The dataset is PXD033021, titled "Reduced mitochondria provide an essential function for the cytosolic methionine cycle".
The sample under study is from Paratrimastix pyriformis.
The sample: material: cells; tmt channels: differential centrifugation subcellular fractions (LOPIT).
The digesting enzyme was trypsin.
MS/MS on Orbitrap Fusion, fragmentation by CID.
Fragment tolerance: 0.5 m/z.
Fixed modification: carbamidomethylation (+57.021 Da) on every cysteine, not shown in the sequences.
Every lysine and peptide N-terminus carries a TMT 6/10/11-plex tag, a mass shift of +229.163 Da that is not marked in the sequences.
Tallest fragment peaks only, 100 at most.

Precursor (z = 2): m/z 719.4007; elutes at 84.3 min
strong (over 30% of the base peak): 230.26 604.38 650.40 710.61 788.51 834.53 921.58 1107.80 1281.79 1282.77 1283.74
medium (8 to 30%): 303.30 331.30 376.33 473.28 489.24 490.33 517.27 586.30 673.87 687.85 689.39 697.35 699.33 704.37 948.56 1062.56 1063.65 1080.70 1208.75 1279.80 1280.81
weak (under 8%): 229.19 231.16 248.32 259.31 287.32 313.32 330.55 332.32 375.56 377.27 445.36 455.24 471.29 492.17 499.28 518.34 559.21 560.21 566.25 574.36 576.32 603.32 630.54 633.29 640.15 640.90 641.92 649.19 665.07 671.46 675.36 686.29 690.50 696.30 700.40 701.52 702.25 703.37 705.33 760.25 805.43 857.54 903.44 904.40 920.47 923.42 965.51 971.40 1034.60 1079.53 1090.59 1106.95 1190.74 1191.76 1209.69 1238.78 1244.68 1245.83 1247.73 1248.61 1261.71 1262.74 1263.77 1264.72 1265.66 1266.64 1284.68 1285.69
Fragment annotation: y1 = 376.33 | y2 = 490.33 | y3 = 650.40 | y5 = 834.53 | y6 = 921.58 | y7 = 1107.80 | b1 = 331.30 | b2 = 517.27 | b3 = 604.38 | b5 = 788.51 | b6 = 948.56 | b7 = 1062.56 | y2-17 = 473.28 | y3-17 = 633.29 | y4-17 = 704.37 | y6-18 = 903.44 | y7-17 = 1090.59 | b2-18 = 499.28 | b3-18 = 586.30 | a1 = 303.30 | a2 = 489.24 | a3 = 576.32 | a6 = 920.47 | p-18^2+ = 710.61 | y1 isotope = 377.27 | b2 isotope = 518.34 | y4-17 isotope = 705.33 | y6-18 isotope = 904.40
Best match: TWSIACNK (near certain, 99%)
Modified residues: only the fixed ones; Formula: C58[13C]8H106N14[15N]2O17S; Intensity explained: 54%; Protein match: dihydropyrimidine dehydrogenase (NADP(+)) (PAPYR_2780, A0ABQ8UP25); Location: 450-457; Organism: Paratrimastix pyriformis; Order not shown by the fragments: I4-A5